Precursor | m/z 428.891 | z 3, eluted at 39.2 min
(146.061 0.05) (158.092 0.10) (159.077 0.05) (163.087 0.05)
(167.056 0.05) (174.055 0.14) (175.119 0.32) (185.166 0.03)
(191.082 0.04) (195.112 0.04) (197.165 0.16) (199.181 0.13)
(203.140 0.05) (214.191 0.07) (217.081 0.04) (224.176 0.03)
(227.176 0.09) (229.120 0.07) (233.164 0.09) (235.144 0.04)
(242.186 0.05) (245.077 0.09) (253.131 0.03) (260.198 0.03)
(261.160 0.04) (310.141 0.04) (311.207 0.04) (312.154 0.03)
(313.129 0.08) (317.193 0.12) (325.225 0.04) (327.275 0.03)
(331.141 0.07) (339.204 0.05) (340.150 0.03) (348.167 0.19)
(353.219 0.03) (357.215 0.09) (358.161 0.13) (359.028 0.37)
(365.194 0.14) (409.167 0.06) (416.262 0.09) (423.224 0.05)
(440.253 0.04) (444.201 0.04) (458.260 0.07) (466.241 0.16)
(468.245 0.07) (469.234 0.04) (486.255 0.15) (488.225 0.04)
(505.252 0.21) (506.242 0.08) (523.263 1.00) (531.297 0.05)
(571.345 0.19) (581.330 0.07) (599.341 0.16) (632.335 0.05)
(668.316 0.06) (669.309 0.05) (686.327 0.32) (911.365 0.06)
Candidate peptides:
1. KLDELYGTW(+3.99)R (0.90)
Mods: oxidation to kynurenine on W9 | Formula: C58H89N15O18 | Intensity explained: 61% | Backbone bonds with an ion: 8 of 9 | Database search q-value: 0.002 | From protein: Large ribosomal subunit protein uL4 (RPL4, P36578) | Position in protein: 259-268 | Measured neutral mass: 1283.651 Da
Peak assignments:
y1+: 175.119
y2+: 365.194
y3+: 466.241
y4+: 523.263
y5+: 686.327
b2+: 242.186
b3+: 357.215
b4+: 486.255
b5+: 599.341
y1-NH3+: 158.092
y2-NH3+: 348.167
y4-H2O+: 505.252
y4-H2O++: 253.131
y5-H2O+: 668.316
b2-H2O+: 224.176
b3-H2O+: 339.204
b4-H2O+: 468.245
b4-NH3+: 469.234
b5-H2O+: 581.330
a2+: 214.191
a4+: 458.260
a5+: 571.345
internal-GT: 159.077
internal-DE-CO: 217.081
internal-LD: 229.120
internal-DE: 245.077
internal-LDE-H2O: 340.150
internal-LDE: 358.161

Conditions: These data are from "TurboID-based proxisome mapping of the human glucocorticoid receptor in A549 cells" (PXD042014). organism=Homo sapiens. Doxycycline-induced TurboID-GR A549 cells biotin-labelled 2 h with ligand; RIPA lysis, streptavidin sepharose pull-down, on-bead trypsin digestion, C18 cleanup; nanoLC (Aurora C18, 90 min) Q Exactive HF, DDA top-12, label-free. Conditions of this sample: strain: A549; material: cells; extract: streptavidin pull-down of biotinylated proteins. Digest: trypsin. The instrument in this experiment was Q Exactive HF; ions were fragmented by HCD.